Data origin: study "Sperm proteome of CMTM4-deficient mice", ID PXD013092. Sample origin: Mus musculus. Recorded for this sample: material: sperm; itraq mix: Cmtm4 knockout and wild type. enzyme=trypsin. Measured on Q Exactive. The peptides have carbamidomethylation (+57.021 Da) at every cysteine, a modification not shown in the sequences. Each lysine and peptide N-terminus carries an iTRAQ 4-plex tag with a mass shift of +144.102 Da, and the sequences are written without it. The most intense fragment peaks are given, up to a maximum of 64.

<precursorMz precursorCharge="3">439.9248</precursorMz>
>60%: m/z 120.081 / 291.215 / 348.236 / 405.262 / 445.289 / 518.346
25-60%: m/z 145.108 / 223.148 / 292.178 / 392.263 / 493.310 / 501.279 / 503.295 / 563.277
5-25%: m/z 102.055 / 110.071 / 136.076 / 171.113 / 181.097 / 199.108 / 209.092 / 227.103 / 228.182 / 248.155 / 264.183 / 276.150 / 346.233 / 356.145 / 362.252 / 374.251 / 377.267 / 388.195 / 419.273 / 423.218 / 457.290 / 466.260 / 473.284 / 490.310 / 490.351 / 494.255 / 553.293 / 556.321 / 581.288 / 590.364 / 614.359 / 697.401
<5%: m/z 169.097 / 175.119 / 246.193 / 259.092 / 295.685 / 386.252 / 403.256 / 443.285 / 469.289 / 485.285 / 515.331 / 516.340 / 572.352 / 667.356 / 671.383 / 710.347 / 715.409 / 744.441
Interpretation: FLLPEEPGK (prob. 0.99)
Formula: C57[13C]6H100N12[15N]2O16
Monoisotopic mass: 1316.7584 Da
Error: -4.4 ppm
Bond coverage: 7 of 8
Protein: Equatorin (Eqtn, Q9D9V2)
Location: 300-308
Observed mass: 1316.753 Da
Residues whose order the peaks leave open: P4-E5
Fragment ions: 291.22 y1 | 348.24 y2 | 445.29 y3 | 223.15 y3++ | 292.18 b1 | 405.26 b2 | 518.35 b3 | 744.44 b5 | 556.32 y4-H2O | 264.18 a1 | 377.27 a2 | 490.35 a3 | 199.11 int. PE-CO | 209.09 int. PE-H2O | 227.10 int. PE | 259.09 int. EE | 356.15 int. PEE | 102.06 immonium E | 120.08 immonium F | 145.11 tag ion